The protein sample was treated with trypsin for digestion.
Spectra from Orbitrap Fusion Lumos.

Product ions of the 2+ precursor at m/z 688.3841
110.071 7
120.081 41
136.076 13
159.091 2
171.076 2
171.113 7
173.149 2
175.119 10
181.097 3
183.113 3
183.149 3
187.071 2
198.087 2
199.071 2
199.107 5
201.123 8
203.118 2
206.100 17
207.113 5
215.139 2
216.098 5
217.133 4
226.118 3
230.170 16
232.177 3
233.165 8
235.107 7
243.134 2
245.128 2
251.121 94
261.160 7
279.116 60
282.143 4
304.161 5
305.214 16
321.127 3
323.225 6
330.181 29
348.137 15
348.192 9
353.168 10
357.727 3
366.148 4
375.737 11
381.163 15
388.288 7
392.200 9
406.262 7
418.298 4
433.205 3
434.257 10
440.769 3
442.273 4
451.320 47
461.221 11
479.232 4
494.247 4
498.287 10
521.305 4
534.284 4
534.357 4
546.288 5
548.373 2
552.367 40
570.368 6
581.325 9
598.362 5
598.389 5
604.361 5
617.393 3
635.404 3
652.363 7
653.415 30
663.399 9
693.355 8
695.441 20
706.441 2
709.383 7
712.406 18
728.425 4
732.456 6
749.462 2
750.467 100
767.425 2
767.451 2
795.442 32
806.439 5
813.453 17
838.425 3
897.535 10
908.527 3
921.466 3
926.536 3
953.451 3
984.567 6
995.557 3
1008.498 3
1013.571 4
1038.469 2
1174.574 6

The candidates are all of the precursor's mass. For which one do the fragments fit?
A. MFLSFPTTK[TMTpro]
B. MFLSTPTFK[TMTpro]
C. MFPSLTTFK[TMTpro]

A, which is MFLSFPTTK[TMTpro]. Matches (b and y ions) = 10 for A, 7 for B and 3 for C.

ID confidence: 0.99
Peak annotations:
mz,ion
750.47,y4
251.12,a2
279.12,b2
451.32,y1
120.08,imm F
552.37,y2
653.42,y3
330.18,int(FLS-H2O)
305.21,tag ion
461.22,b4-H2O
375.74,y4^2+
897.54,y5
392.20,b3
348.19,int(FLS)
201.12,int(LS)
233.17,int(FL-CO)
235.11,int(SF)
261.16,int(FL)
171.11,int(PT-CO)
732.46,y4-H2O
984.57,y6
199.11,int(PT)
207.11,int(SF-CO)
217.13,int(FP-CO)
479.23,b4
534.36,y2-H2O
635.40,y3-H2O
181.10,int(PT-H2O)
433.21,int(SFPT)
183.11,int(LS-H2O)
245.13,int(FP)